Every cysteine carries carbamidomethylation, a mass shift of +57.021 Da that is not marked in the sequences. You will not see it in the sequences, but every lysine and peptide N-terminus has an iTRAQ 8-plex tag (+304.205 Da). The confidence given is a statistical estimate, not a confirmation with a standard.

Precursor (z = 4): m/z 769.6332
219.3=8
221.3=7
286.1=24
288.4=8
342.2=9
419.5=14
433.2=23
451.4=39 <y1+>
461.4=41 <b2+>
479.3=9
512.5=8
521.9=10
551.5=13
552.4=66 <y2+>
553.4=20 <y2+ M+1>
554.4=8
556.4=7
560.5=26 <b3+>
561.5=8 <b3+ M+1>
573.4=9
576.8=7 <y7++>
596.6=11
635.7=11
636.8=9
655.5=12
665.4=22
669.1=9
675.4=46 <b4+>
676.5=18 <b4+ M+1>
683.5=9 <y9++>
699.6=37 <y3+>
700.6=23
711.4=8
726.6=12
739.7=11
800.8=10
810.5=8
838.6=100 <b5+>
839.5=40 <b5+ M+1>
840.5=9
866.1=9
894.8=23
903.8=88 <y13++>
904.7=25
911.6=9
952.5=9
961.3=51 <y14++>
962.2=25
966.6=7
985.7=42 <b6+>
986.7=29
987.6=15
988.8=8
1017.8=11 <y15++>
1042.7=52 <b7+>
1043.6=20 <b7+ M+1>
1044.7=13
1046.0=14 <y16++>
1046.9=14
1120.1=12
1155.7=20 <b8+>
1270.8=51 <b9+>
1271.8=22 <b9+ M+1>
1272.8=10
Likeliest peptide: GVVDYFGLDPEDVDVM[Oxidation]M[Oxidation]GTFTK
Confidence: 99%
Theoretical neutral mass: 3074.5078 Da
Explained intensity: 61%
Bond coverage: 13 of 21
Measured neutral mass: 3074.504 Da
Order not shown by the fragments: G1-V2, P10-V13, D14-V15, M16-T19

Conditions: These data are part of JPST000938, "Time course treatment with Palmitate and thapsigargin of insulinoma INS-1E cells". Sampled organism(s): Rattus rattus. The sample was digested using trypsin. Precursors were fragmented using CID; instrument: LTQ Orbitrap Velos. Expect fragment mass errors of up to 0.5 m/z.